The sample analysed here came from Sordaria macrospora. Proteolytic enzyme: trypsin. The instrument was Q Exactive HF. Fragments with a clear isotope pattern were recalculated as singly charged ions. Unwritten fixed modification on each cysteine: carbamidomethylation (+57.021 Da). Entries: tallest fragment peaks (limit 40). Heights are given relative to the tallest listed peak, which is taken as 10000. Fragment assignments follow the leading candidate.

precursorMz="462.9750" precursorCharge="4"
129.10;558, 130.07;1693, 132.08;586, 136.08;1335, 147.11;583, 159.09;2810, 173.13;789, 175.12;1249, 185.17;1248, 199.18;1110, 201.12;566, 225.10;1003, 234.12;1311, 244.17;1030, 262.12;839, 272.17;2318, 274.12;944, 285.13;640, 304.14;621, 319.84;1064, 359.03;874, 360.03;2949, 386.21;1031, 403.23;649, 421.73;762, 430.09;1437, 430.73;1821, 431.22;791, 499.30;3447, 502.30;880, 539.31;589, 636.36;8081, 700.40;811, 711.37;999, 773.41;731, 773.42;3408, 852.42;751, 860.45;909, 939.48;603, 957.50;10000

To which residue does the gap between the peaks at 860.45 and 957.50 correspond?
It works out to 97.05, which fits proline (P) (residue mass 97.05).

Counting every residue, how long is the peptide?
Residue count: 15.

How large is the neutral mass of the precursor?
Applying (m/z − 1.00728) × 4 yields 1847.871 Da.

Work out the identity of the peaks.
272.17: y2 +RP, 386.21: y3 +N, 499.30: y4 +L, 636.36: y5 +H, 773.41: y6 +H, 860.45: y7 +S, 430.73: y7^2, 957.50: y8 +P, 319.84: y8^3, 262.12: b2 +NF, 421.73: y7-H2O^2, 939.48: y8-H2O, 234.12: a2, 225.10: internal-SH, 274.12: internal-SW, 159.09: Imm-W

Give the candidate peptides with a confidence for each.
NFDESWIPSHHLNRP (almost certain, 99%)